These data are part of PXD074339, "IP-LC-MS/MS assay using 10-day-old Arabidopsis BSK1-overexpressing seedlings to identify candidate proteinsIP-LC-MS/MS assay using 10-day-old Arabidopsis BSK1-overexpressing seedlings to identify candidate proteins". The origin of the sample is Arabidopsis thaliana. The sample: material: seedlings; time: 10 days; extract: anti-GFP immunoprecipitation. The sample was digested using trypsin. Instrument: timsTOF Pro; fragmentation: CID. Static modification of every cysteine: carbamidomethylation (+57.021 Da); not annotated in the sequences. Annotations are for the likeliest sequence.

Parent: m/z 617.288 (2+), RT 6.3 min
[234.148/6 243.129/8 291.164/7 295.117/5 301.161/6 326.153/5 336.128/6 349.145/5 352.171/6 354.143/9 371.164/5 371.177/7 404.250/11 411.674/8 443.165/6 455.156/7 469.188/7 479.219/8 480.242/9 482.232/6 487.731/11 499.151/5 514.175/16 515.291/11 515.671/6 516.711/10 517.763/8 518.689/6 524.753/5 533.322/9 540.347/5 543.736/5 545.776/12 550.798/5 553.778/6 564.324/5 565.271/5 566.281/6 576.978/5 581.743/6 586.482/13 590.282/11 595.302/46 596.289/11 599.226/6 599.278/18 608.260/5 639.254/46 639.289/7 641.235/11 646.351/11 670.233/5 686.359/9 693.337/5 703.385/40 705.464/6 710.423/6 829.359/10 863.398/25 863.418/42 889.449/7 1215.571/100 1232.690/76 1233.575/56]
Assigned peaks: 234.148: y2 | 291.164: y3 | 404.250: y4 | 646.351: y6 | 703.385: y7 | 863.398: y8 | 524.753: y10++ | 371.164: b4 | 515.291: y5-NH3 | 686.359: y7-NH3 | 487.731: y9-NH3++ | 354.143: b4-NH3 | 514.175: b5-NH3
Candidate: QGGQCGNQIGSK [99%]
Modifications: only the fixed ones | Elemental formula: C47H80N18O19S | Share of listed intensity explained: 19% | Bonds covered: 7 of 11 | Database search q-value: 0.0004 | Observed mass: 1232.561 Da | Specificity: one end was not made by the enzyme | Residues whose order the peaks leave open: Q1-G2, G3-Q4, N7-Q8, S11-K12